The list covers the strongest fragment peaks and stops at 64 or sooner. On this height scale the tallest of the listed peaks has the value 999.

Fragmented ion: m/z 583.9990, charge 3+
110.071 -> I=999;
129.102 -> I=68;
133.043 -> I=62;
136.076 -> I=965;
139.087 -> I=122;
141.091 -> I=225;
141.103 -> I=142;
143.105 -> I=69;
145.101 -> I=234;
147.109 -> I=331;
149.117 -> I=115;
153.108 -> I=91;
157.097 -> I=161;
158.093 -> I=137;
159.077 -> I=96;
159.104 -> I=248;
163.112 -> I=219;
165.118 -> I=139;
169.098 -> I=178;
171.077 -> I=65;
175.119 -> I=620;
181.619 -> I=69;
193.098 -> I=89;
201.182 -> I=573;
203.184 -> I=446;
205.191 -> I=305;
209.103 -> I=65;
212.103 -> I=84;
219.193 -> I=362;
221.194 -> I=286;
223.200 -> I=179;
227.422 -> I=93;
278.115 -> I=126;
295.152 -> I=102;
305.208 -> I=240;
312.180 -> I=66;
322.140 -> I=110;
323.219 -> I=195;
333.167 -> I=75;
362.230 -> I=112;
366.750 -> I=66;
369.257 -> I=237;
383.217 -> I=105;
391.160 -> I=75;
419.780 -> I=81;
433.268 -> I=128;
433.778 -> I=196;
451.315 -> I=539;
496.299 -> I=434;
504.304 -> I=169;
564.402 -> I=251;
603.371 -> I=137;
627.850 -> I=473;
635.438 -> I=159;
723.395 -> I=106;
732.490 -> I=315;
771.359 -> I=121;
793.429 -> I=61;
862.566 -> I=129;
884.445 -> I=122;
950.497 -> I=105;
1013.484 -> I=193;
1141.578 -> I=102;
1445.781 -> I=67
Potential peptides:
- (itraq8)-K(itraq8)ELC(cam)DIAHR | firm
Chemical formula: C61[13C]14H128N22[15N]2O21S; Theoretical neutral mass: 1748.9817 Da; Explained intensity: 29%; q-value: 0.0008; Protein match: Fructose-bisphosphate aldolase (ALDOA, A0A8C2S6R2); Position in protein: 95-103; Taxon: Capra hircus; Measured neutral mass: 1748.975 Da; Order not shown by the fragments: C4-D5
Interpreted peaks:
imm(H): 110.071
imm(C(cam)): 133.043
y1-NH3: 158.093
y1: 175.119
y2-NH3: 295.152
y2: 312.180
b1++: 369.257
y3: 383.217
b2++: 433.778
y4: 496.299
b5++: 627.850
y6: 771.359
y7: 884.445
y8: 1013.484

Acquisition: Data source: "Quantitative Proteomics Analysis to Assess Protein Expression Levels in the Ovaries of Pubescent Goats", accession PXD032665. The sample was sourced from Capra hircus. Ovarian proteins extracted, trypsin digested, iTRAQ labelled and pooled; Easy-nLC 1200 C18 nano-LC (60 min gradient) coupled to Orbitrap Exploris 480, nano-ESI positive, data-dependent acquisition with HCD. Sample details: strain: Anhui white goat; material: ovary; itraq mix: prepubertal and pubertal ovaries. Protease used: trypsin.